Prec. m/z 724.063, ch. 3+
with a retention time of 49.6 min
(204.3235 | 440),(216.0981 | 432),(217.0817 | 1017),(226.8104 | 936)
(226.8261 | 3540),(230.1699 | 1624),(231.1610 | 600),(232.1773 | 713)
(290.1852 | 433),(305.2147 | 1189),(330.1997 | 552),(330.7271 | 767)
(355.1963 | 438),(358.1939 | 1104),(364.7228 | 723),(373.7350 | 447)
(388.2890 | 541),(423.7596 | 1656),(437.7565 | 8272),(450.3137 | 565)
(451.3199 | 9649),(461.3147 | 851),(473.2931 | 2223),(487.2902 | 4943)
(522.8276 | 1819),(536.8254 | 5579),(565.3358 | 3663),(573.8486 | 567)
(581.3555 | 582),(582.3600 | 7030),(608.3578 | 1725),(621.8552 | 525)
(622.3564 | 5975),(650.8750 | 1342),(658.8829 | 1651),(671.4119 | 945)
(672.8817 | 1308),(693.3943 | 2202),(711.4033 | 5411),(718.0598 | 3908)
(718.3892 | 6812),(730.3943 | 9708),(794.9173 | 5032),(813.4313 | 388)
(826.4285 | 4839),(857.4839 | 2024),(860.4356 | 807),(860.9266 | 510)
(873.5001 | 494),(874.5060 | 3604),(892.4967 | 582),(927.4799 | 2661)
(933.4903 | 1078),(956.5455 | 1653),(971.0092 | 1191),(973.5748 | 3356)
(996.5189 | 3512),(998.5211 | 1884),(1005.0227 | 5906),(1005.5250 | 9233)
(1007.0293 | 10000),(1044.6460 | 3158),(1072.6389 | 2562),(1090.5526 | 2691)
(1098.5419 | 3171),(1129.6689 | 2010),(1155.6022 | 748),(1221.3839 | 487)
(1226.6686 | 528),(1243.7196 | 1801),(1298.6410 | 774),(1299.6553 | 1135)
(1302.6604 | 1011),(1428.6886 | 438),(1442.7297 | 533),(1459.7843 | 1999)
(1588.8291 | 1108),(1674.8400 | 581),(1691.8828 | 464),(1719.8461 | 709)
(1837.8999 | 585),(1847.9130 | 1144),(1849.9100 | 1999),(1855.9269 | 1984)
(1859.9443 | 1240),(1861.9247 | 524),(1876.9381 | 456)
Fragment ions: [(451.3199, "y1"), (582.3600, "y2"), (711.4033, "y3"), (826.4285, "y4"), (927.4799, "y5"), (1098.5419, "y7"), (461.3147, "b1"), (231.1610, "b1++"), (874.5060, "b5"), (437.7565, "b5++"), (973.5748, "b6"), (487.2902, "b6++"), (1072.6389, "b7"), (536.8254, "b7++"), (1129.6689, "b8"), (565.3358, "b8++"), (622.3564, "b9++"), (672.8817, "b10++"), (1459.7843, "b11"), (730.3943, "b11++"), (1588.8291, "b12"), (794.9173, "b12++"), (860.4356, "b13++"), (693.3943, "y3-H2O"), (671.4119, "b3-NH3"), (364.7228, "b4-NH3++"), (857.4839, "b5-NH3"), (956.5455, "b6-NH3"), (1044.6460, "a7"), (718.0598, "prec-H2O+++"), (718.3892, "prec-NH3+++"), (216.0981, "internal NT"), (217.0817, "internal TD"), (305.2147, "whole tag")]
Interpretation: [TMTpro]-RQVGEVVGNTDEMK[TMTpro], 99%
Modified residues: a TMTpro tag on the N-terminus and a TMTpro tag on K14
Formula: C79[13C]14H158N22[15N]4O30S
Monoisotopic mass: 2169.1709 Da
Intensity explained: 60%
Bond coverage: 10 of 13
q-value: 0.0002
From protein: Uncharacterized protein (Bd1687, Q6MME7)
Protein positions: 81-94
Protein's organism: Bdellovibrio bacteriovorus
Precursor neutral mass: 2169.167 Da
Residues whose order the peaks leave open: Q2-E5

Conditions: The sample was obtained from Bdellovibrio bacteriovorus HD100. Sample details: strain: HD100 and K-12 MG1655; material: cell pellet; genotype: wild type; medium: Ca/HEPES buffer. The digestion used trypsin. Acquired on Orbitrap Fusion Lumos.